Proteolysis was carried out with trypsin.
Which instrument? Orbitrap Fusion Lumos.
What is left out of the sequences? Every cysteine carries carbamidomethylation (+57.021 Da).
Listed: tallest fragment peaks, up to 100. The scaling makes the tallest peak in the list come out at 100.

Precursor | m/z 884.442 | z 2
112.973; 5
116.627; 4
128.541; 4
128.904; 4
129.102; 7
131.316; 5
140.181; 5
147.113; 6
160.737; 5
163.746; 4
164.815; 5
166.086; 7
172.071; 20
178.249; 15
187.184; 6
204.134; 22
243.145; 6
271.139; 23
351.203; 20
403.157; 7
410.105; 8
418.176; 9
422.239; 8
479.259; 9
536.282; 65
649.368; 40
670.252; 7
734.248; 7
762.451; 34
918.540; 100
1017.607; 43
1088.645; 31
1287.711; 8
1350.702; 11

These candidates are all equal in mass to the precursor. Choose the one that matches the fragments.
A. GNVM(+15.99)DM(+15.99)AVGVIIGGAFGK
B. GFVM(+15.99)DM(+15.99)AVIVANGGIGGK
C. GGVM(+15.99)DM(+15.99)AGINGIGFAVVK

GNVM(+15.99)DM(+15.99)AVGVIIGGAFGK, listed as A. How many b and y ions match? 15 for A, 2 for B and 2 for C.

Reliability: firm, 99%
Ions assigned: 918.540: y10; 536.282: y6; 1017.607: y11; 649.368: y7; 762.451: y8; 1088.645: y12; 271.139: b3; 204.134: y2; 172.071: b2; 351.203: y3; 1350.702: y14; 479.259: y5; 418.176: b4; 422.239: y4; 410.105: internal-M(+15.99)DM(+15.99); 734.248: b7-NH3; 129.102: y1-H2O; 243.145: a3; 147.113: y1